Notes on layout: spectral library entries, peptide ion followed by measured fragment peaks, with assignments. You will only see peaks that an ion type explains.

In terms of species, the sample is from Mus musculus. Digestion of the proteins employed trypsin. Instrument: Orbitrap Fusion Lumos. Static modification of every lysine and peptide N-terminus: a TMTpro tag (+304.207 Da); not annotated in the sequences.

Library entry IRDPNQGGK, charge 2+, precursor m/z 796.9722
> 305.214   23 <intact tag>
> 390.303   8 <a1>
> 418.298   26 <b1>
> 451.319   8 <y1>
> 508.340   6 <y2>
> 557.371   5 <b2-NH3>
> 565.363   10 <y3>
> 574.400   10 <b2>
> 672.400   28 <b3-NH3>
> 689.426   100 <b3>
> 693.416   6 <y4>
> 900.522   5 <b5>
> 904.516   43 <y6>
> 1000.585   5 <a6>
> 1019.543   5 <y7>
> 1028.578   7 <b6>
> 1085.598   5 <b7>
> 1142.619   7 <b8>
Match confidence: very strong, 99%

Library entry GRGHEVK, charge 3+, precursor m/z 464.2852
> 110.071   54 <imm(H)>
> 259.671   11 <b2^2>
> 305.213   39 <intact tag>
> 324.129   16 <internal GHE>
> 451.318   100 <y1>
> 501.308   10 <b2-NH3>
> 518.335   13 <b2>
> 550.387   79 <y2>
> 558.330   53 <b3-NH3>
> 661.419   11 <y3-H2O>
> 679.429   41 <y3>
> 695.388   64 <b4-NH3>
> 712.415   27 <b4>
> 813.465   26 <a5>
> 816.488   12 <y4>
> 824.431   78 <b5-NH3>
> 841.458   100 <b5>
> 873.509   17 <y5>
> 912.532   34 <a6>
> 940.524   32 <b6>
Match confidence: very strong, 99%

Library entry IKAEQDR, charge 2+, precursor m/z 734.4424
> 112.087   5 <imm(R-NH3)>
> 158.092   7 <y1-NH3>
> 175.119   100 <y1>
> 305.214   25 <intact tag>
> 390.304   11 <a1>
> 418.205   35 <y3>
> 418.298   22 <b1>
> 547.248   7 <y4>
> 618.283   18 <y5>
> 725.435   17 <p-H2O^2>
> 850.599   13 <b2>
> 921.639   6 <b3>
> 1033.557   6 <y6-NH3>
> 1050.586   16 <y6>
> 1050.690   7 <b4>
> 1293.763   19 <b6>
Match confidence: very strong, 99%

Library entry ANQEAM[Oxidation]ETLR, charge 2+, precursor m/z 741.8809
> 158.092   13 <y1-NH3>
> 175.118   96 <y1>
> 271.176   18 <y2-NH3>
> 288.202   26 <y2>
> 305.213   29 <intact tag>
> 372.150   11 <internal NQE>
> 372.223   16 <y3-NH3>
> 376.251   62 <b1>
> 389.250   63 <y3>
> 462.298   16 <a2>
> 490.294   34 <b2>
> 518.293   32 <y4>
> 590.359   12 <a3>
> 601.328   12 <b3-NH3>
> 618.352   50 <b3>
> 672.366   76 <y6-CH4SO>
> 719.400   25 <a4>
> 736.364   16 <y6>
> 747.394   100 <b4>
> 790.438   9 <a5>
> 801.408   24 <b5-NH3>
> 818.432   77 <b5>
> 901.468   27 <b6-CH4SO>
> 929.464   21 <y8-CH4SO>
> 1030.512   31 <b7-CH4SO>
> 1043.508   44 <y9-CH4SO>
> 1131.562   14 <b8-CH4SO>
Match confidence: very strong, 99%

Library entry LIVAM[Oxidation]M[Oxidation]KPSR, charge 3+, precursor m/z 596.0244
> 175.118   34 <y1>
> 245.124   12 <y2-NH3>
> 305.214   46 <intact tag>
> 342.177   47 <y3-NH3>
> 359.203   59 <y3>
> 390.303   34 <a1>
> 418.298   100 <b1>
> 503.387   17 <a2>
> 531.382   88 <b2>
> 602.456   49 <a3>
> 630.450   71 <b3>
> 701.487   48 <b4>
> 791.505   31 <y4>
> 874.539   20 <y5-CH4SO>
> 1092.612   26 <y7-CH4SO>
> 1191.682   23 <y8-CH4SO>
> 1304.765   40 <y9-CH4SO>
> 1363.861   25 <b7-CH4SO>
Match confidence: very strong, 99%